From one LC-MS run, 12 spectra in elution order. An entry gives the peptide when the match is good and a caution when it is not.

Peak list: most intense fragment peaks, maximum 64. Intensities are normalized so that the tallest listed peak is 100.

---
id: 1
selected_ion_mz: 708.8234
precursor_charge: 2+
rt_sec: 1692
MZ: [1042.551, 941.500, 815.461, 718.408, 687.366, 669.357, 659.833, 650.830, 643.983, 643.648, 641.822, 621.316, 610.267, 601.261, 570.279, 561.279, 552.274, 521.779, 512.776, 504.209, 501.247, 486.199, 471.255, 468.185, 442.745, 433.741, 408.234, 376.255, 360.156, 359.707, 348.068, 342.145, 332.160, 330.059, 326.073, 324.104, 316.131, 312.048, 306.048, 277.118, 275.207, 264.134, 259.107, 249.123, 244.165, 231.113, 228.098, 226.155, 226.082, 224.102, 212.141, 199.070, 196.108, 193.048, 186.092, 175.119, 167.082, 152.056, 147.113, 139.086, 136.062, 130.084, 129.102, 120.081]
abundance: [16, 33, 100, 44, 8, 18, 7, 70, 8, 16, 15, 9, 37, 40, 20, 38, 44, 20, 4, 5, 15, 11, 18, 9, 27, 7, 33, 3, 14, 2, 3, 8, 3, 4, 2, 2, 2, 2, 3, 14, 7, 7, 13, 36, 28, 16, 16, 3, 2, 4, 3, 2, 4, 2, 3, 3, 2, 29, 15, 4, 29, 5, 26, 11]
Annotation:
m/z 120.08: Imm-F
m/z 129.10: y1-H2O
m/z 130.08: y1-NH3
m/z 147.11: y1
m/z 249.12: a2
m/z 259.11: b2-H2O
m/z 275.21: y2
m/z 277.12: b2
m/z 326.07: internal-TGS[+79.9663]
m/z 359.71: y7 2+
m/z 360.16: b3-H2O
m/z 376.26: y3
m/z 408.23: y8 2+
m/z 442.75: y9-H3PO4 2+
m/z 471.26: y10-H3PO4 2+
m/z 504.21: b5-H3PO4
m/z 521.78: y11-H3PO4 2+
m/z 601.26: b6-H3PO4
m/z 659.83: parent-H3PO4 2+
m/z 718.41: y7
m/z 815.46: y8
m/z 941.50: y10-H3PO4
m/z 1042.55: y11-H3PO4
Possible identities:
1. EFTGS[+79.9663]PPSSATKK [99%]
Mods: phosphorylation on S5; Cleavages seen: 6 of 12; Protein match: TBC1 domain family member 5 (TBC1D5, Q92609); Location: 550-562; Neutral mass: 1415.632 Da

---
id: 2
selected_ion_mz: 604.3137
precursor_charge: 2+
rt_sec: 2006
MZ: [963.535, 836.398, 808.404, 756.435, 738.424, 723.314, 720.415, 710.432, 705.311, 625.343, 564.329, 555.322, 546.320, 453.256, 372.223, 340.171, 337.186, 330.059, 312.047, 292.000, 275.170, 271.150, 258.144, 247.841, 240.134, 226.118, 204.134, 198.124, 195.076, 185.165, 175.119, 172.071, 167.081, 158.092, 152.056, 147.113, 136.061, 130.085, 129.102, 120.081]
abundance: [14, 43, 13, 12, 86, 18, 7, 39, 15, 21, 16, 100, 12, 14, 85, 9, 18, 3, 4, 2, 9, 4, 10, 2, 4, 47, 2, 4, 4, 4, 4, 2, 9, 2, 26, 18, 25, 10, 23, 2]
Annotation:
m/z 129.10: y1-H2O
m/z 130.09: y1-NH3
m/z 147.11: y1
m/z 198.12: internal-PQ-CO
m/z 226.12: internal-PQ
m/z 258.14: y2-NH3
m/z 271.15: b2
m/z 275.17: y2
m/z 340.17: b3-H3PO4
m/z 372.22: y3
m/z 453.26: b4-H3PO4
m/z 555.32: parent-H3PO4 2+
m/z 625.34: b6-H3PO4
m/z 705.31: b6-H2O
m/z 723.31: b6
m/z 738.42: b7-H3PO4
m/z 808.40: a7
m/z 836.40: b7
m/z 963.54: b9-H3PO4
Possible identities:
1. RNS[+79.9663]LTALPQK [98%]
Mods: phosphorylation on S3; Cleavages seen: 5 of 9; Protein match: Transforming growth factor beta activator LRRC33 (NRROS, Q86YC3); Location: 567-576; Neutral mass: 1206.613 Da

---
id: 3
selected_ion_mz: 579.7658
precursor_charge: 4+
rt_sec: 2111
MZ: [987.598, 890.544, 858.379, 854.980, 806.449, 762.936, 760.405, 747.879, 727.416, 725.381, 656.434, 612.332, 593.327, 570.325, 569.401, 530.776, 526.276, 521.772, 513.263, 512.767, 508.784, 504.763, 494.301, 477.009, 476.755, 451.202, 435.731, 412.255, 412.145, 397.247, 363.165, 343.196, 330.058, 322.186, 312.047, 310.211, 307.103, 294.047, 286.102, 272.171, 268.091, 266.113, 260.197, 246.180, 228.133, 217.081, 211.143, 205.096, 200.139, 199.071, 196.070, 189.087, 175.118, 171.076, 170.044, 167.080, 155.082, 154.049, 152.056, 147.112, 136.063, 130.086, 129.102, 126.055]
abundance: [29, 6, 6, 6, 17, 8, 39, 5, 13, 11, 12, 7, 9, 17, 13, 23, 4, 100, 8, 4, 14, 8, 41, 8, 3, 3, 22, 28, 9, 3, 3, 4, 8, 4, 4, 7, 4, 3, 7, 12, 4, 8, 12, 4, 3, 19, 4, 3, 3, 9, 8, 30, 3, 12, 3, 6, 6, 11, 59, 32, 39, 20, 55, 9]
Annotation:
m/z 129.10: y1-H2O
m/z 130.09: y1-NH3
m/z 147.11: y1
m/z 189.09: a2
m/z 199.07: b2-H2O
m/z 217.08: b2
m/z 260.20: y2
m/z 286.10: b3-H3PO4
m/z 310.21: internal-PLV
m/z 397.25: y7 2+
m/z 494.30: y9 2+
m/z 569.40: y5
m/z 570.33: y17 3+
m/z 656.43: y6
m/z 727.42: y14 2+
m/z 762.94: y15 2+
m/z 806.45: y16 2+
m/z 854.98: y17 2+
m/z 890.54: y8
m/z 987.60: y9
Possible identities:
1. SES[+79.9663]GS[+79.9663]PSAGGHSKPPHSPLVLK [80%]
2. S[+79.9663]ESGS[+79.9663]PSAGGHSKPPHSPLVLK [15%]
Protein match: Myc proto-oncogene protein (MYC, P01106); Location: 292-313; Neutral mass: 2315.034 Da

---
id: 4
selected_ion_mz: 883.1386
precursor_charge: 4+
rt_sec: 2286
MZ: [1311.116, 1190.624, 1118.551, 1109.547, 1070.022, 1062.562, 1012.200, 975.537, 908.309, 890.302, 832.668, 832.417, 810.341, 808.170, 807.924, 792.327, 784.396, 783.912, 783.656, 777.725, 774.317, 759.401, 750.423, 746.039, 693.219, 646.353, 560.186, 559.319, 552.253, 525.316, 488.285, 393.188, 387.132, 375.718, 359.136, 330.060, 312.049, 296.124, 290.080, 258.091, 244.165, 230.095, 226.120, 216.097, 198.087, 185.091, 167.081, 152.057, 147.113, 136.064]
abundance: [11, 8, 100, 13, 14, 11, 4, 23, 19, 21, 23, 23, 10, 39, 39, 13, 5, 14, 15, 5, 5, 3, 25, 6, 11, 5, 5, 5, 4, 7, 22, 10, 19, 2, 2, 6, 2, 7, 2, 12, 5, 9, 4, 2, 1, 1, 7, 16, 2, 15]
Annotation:
m/z 147.11: y1
m/z 167.08: internal-PS-H2O
m/z 185.09: internal-PS
m/z 198.09: internal-SQ-H2O
m/z 216.10: internal-SQ
m/z 226.12: internal-QP
m/z 230.10: internal-PC[+57.0215]-CO
m/z 258.09: internal-PC[+57.0215]
m/z 290.08: internal-C[+57.0215]E
m/z 375.72: y6 2+
m/z 387.13: internal-PC[+57.0215]E
m/z 393.19: b4-H3PO4
m/z 525.32: y4
m/z 560.19: b5-H2O
m/z 693.22: b6
m/z 746.04: y21 3+
m/z 750.42: y6
m/z 810.34: b8-H3PO4
m/z 890.30: b8-H2O
m/z 908.31: b8
m/z 975.54: y8
m/z 1062.56: y9
m/z 1070.02: y20 2+
m/z 1109.55: y21-H2O 2+
m/z 1118.55: y21 2+
m/z 1190.62: y11
Possible identities:
1. HS[+79.9663]SVSDSQPC[+57.0215]EPPSVGTEYSQGASPQPQHQLK [50%]
2. HSS[+79.9663]VSDSQPC[+57.0215]EPPSVGTEYSQGASPQPQHQLK [30%]
3. HSSVS[+79.9663]DSQPC[+57.0215]EPPSVGTEYSQGASPQPQHQLK [5%]
Protein match: Homeobox protein cut-like 1 (CUX1, P39880); Location: 1214-1245; Neutral mass: 3528.525 Da

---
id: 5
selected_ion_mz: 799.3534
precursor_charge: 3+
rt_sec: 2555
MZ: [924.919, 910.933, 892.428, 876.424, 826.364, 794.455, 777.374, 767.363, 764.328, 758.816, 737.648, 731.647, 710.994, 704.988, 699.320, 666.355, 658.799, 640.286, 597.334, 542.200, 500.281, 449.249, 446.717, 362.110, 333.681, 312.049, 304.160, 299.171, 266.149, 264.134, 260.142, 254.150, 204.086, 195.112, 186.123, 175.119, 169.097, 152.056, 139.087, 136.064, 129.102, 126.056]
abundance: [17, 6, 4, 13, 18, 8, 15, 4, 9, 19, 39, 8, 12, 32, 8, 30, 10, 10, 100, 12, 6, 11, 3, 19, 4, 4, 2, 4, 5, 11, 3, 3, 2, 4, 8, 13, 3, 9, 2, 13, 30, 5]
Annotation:
m/z 169.10: b2-NH3
m/z 175.12: y1
m/z 186.12: b2
m/z 195.11: internal-PP
m/z 260.14: internal-MK
m/z 266.15: b3-NH3
m/z 299.17: y5 2+
m/z 304.16: y2
m/z 333.68: y6-H3PO4 2+
m/z 362.11: internal-PPS[+79.9663]
m/z 446.72: y7 2+
m/z 449.25: b5-H3PO4
m/z 500.28: y4
m/z 597.33: y5
m/z 666.36: y6-H3PO4
m/z 737.65: y19 3+
m/z 764.33: y6
m/z 777.37: y14-H3PO4 2+
m/z 794.46: y7-H3PO4
m/z 826.36: y14 2+
m/z 876.42: y16-H3PO4 2+
m/z 892.43: y7
Possible identities:
1. GKPPS[+79.9663]PTPWSGSNMKS[+79.9663]PPVER [85%]
2. anything else [15%]
Mods: phosphorylation on S5 and phosphorylation on S16; Cleavages seen: 8 of 20; Protein match: Centrosomal protein CCDC61 (CCDC61, Q9Y6R9); Location: 443-463; Neutral mass: 2395.038 Da

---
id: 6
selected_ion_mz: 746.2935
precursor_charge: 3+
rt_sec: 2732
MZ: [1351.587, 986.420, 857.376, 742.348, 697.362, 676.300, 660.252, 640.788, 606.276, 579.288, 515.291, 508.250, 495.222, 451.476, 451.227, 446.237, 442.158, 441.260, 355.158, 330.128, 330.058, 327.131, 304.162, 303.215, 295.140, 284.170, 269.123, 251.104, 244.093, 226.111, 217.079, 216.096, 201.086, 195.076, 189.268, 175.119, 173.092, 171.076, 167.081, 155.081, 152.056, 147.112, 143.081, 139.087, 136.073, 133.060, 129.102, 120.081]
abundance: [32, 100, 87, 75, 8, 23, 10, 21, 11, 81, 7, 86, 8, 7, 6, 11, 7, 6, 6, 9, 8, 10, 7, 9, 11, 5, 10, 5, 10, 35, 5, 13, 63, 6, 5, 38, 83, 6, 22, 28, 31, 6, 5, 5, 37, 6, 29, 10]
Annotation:
m/z 120.08: Imm-F
m/z 136.07: Imm-Y
m/z 173.09: a2
m/z 175.12: y1
m/z 201.09: b2
m/z 216.10: internal-NT
m/z 244.09: internal-EN
m/z 304.16: y2
m/z 330.13: b3
m/z 355.16: internal-PQE
m/z 451.23: y3
m/z 508.25: y4
m/z 579.29: y5
m/z 606.28: y10 2+
m/z 640.79: y11-H3PO4 2+
m/z 660.25: b6
m/z 676.30: y12-H3PO4 2+
m/z 742.35: y6
m/z 857.38: y7
m/z 986.42: y8
m/z 1351.59: y12-H3PO4
Possible identities:
1. AEENTDQAS[+79.9663]PQEDYAGFER [99%]
Mods: phosphorylation on S9; Cleavages seen: 12 of 18; Protein match: Midasin (MDN1, Q9NU22); Location: 4530-4548; Neutral mass: 2235.859 Da

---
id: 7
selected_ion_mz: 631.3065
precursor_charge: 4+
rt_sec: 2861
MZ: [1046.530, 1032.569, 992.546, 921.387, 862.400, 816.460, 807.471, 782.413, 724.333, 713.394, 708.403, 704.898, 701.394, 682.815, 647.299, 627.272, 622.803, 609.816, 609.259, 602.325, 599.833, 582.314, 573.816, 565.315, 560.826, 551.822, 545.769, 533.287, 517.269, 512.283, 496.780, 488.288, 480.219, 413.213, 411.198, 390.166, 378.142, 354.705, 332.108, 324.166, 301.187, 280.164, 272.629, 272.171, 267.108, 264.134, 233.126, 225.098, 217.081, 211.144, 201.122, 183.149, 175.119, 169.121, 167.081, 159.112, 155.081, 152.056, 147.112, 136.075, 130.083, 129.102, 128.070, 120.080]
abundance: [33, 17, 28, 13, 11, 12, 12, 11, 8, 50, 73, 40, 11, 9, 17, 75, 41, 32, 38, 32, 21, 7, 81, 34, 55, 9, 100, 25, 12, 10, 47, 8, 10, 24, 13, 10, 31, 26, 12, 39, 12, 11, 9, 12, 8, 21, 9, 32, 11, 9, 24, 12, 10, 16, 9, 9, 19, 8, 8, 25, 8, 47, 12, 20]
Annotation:
m/z 129.10: y1-H2O
m/z 136.08: Imm-Y
m/z 147.11: y1
m/z 225.10: b2
m/z 324.17: b3
m/z 354.71: y6 2+
m/z 378.14: internal-PIS[+79.9663]
m/z 390.17: internal-EPY
m/z 411.20: b4
m/z 413.21: y3
m/z 480.22: b5-H2O
m/z 512.28: y4
m/z 565.32: y10 2+
m/z 599.83: y11-H3PO4 2+
m/z 609.26: b6-H2O
m/z 627.27: b6
m/z 704.90: y13-H3PO4 2+
m/z 708.40: y6
m/z 807.47: y7
Possible identities:
1. SHVSSEPYEPIS[+79.9663]PPQVPVVHEK [99%]
Mods: phosphorylation on S12; Cleavages seen: 10 of 21; Protein match: Nuclear receptor corepressor 1 (NCOR1, O75376); Location: 2140-2161; Neutral mass: 2521.197 Da

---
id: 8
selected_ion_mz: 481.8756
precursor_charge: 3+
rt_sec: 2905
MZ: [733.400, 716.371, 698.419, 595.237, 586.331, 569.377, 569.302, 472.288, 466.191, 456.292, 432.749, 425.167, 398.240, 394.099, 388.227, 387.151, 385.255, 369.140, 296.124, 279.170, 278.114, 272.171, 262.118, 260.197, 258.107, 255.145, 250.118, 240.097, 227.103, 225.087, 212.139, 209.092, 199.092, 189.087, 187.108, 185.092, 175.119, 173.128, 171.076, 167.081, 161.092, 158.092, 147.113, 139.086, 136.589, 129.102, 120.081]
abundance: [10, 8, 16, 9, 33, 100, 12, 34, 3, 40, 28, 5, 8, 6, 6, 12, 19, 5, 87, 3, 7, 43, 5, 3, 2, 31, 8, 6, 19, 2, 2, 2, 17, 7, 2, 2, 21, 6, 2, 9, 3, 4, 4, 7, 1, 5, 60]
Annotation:
m/z 120.08: Imm-F
m/z 136.59: y2 2+
m/z 158.09: y1-NH3
m/z 161.09: a2
m/z 171.08: b2-H2O
m/z 175.12: y1
m/z 189.09: b2
m/z 209.09: internal-EP-H2O
m/z 227.10: internal-EP
m/z 255.15: y2-NH3
m/z 258.11: b3-H3PO4
m/z 262.12: internal-FN
m/z 272.17: y2
m/z 385.26: y3
m/z 387.15: b4-H3PO4
m/z 394.10: internal-S[+79.9663]EP
m/z 472.29: y4
m/z 569.30: y5-NH3
m/z 586.33: y5
m/z 716.37: y6-NH3
m/z 733.40: y6
Possible identities:
1. TSS[+79.9663]EPEFNSLPR [90%]
Mods: phosphorylation on S3; Cleavages seen: 7 of 11; Protein match: PML-RARA-regulated adapter molecule 1 (PRAM1, Q96QH2); Location: 332-343; Neutral mass: 1442.605 Da

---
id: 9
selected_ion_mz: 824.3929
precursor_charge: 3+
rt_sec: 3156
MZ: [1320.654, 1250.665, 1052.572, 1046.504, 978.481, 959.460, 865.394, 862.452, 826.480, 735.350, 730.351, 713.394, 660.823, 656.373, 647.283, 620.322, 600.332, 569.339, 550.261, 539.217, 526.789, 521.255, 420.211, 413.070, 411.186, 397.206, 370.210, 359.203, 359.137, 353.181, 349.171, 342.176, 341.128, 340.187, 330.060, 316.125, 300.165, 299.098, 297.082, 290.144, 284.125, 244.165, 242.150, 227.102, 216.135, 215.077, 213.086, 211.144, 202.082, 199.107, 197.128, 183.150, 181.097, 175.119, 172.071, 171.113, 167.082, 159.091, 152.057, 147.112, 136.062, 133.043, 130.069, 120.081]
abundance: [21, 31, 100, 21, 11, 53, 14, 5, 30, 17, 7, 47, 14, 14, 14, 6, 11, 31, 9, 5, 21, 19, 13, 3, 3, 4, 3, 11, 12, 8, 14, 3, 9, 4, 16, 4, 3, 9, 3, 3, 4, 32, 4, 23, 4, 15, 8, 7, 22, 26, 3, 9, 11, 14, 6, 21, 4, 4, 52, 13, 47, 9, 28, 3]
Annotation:
m/z 133.04: Imm-C(cam)
m/z 175.12: y1
m/z 242.15: b2
m/z 340.19: internal-PEL
m/z 341.13: internal-PTC[+57.0215]-H2O
m/z 342.18: y3-NH3
m/z 353.18: b3-NH3
m/z 359.14: internal-PTC[+57.0215]
m/z 359.20: y3
m/z 370.21: b3
m/z 397.21: internal-PTPT
m/z 526.79: y10 2+
m/z 569.34: y5
m/z 656.37: y6
m/z 713.39: y7
m/z 826.48: y8
m/z 862.45: b8-H3PO4
m/z 1052.57: y10
m/z 1250.67: y12
Possible identities:
1. QLQQS[+79.9663]PTPTC[+57.0215]PTPELGSPLPSR [85%]
2. QLQQSPT[+79.9663]PTC[+57.0215]PTPELGSPLPSR [15%]
Mods: phosphorylation on S5 and carbamidomethylation on C10; Cleavages seen: 10 of 21; Protein match: Codanin-1 (CDAN1, Q8IWY9); Location: 261-282; Neutral mass: 2470.157 Da

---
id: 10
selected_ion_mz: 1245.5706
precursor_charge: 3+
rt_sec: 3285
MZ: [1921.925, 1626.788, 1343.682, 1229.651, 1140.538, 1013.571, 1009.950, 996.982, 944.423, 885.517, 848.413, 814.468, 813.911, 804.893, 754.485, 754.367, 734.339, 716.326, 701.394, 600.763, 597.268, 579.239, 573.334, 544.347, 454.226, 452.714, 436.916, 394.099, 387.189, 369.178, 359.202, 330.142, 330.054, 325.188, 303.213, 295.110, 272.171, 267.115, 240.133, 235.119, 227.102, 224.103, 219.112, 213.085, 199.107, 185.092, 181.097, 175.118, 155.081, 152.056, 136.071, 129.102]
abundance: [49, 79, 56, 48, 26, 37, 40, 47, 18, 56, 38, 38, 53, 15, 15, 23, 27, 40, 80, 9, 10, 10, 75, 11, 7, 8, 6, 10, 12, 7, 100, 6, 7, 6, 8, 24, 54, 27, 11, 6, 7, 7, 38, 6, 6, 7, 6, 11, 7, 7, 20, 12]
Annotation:
m/z 155.08: internal-PG
m/z 175.12: y1
m/z 185.09: b3-H2O 2+
m/z 199.11: internal-EP-CO
m/z 227.10: internal-EP
m/z 240.13: b2-H2O
m/z 272.17: y2
m/z 325.19: internal-PVQ
m/z 359.20: y3
m/z 369.18: b3-H2O
m/z 387.19: b3
m/z 394.10: internal-PES[+79.9663]
m/z 454.23: internal-PVQE
m/z 573.33: y5
m/z 701.39: y6
m/z 716.33: b6-H2O
m/z 734.34: b6
m/z 804.89: y15-H2O 2+
m/z 813.91: y15 2+
m/z 814.47: y7
m/z 848.41: y16-H3PO4 2+
m/z 885.52: y8
m/z 944.42: b8-H2O
m/z 996.98: y19-H3PO4 2+
m/z 1013.57: y9
m/z 1140.54: b10-H2O
m/z 1229.65: y11
m/z 1343.68: y12
m/z 1626.79: y15
m/z 1921.93: y18-H3PO4
Possible identities:
1. EKEPSYPMPVQETQAPES[+79.9663]PGENSEQALQTLSPR [98%]
Mods: phosphorylation on S18; Cleavages seen: 13 of 32; Protein match: Mitochondrial antiviral-signaling protein (MAVS, Q7Z434); Location: 135-167; Neutral mass: 3733.690 Da

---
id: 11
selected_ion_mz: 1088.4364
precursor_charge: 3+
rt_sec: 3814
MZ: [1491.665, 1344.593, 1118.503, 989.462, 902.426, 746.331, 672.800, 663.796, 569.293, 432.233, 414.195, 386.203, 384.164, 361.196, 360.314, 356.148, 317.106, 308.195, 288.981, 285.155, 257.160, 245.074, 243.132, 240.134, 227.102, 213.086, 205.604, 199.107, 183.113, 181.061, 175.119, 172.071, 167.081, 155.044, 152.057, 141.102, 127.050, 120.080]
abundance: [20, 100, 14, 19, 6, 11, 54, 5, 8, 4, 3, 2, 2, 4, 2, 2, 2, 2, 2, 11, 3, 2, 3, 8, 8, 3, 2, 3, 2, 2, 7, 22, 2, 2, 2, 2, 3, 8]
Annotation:
m/z 120.08: Imm-F
m/z 155.04: b2-NH3
m/z 172.07: b2
m/z 175.12: y1
m/z 199.11: internal-PE-CO
m/z 227.10: internal-PE
m/z 243.13: internal-IE
m/z 245.07: internal-ED
m/z 257.16: a3
m/z 285.16: b3
m/z 361.20: y2
m/z 386.20: a4
m/z 414.20: b4
m/z 432.23: y3
m/z 569.29: y4
m/z 663.80: y11-H2O 2+
m/z 672.80: y11 2+
m/z 746.33: y12 2+
m/z 902.43: y7
m/z 989.46: y8
m/z 1118.50: y9
m/z 1344.59: y11
m/z 1491.67: y12
Possible identities:
1. GNIETS[+79.9663]SEDEDDTADLFPEESGFEHAWR [30%]
2. GNIETSS[+79.9663]EDEDDTADLFPEESGFEHAWR [30%]
3. GNIET[+79.9663]SSEDEDDTADLFPEESGFEHAWR [15%]
4. GNIETSSEDEDDT[+79.9663]ADLFPEESGFEHAWR [15%]
Protein match: ESF1 homolog (ESF1, Q9H501); Location: 307-334; Neutral mass: 3262.287 Da

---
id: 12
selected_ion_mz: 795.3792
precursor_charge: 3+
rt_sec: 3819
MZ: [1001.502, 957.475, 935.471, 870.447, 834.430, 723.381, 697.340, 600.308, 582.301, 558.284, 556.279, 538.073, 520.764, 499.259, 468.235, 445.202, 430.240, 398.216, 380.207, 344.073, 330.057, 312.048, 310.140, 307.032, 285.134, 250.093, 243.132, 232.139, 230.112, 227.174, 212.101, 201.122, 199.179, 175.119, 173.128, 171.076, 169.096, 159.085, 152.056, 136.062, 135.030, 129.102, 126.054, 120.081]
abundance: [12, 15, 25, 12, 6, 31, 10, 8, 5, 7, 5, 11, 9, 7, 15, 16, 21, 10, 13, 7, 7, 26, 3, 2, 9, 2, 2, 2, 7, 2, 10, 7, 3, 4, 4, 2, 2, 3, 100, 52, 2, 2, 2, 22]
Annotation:
m/z 120.08: Imm-F
m/z 175.12: y1
m/z 232.14: y2
m/z 285.13: b2
m/z 380.21: b3-H2O
m/z 398.22: b3
m/z 430.24: y4
m/z 499.26: y5-H3PO4
m/z 520.76: b9-H2O 2+
m/z 600.31: y6-H3PO4
m/z 723.38: b6
m/z 870.45: b7
m/z 957.48: b8
m/z 1001.50: y10-H3PO4
Possible identities:
1. HFLPLDFSTQVNSSLTS[+79.9663]PTGR [95%]
Mods: phosphorylation on S17; Cleavages seen: 8 of 20; Protein match: Retinoic acid receptor RXR-alpha (RXRA, P19793); Location: 5-25; Neutral mass: 2383.116 Da

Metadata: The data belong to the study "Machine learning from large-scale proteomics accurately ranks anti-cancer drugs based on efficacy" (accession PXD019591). Taxon: Homo sapiens. The sample: material: cancer cell line. Digestion of the proteins employed trypsin. Recorded on Q Exactive Plus.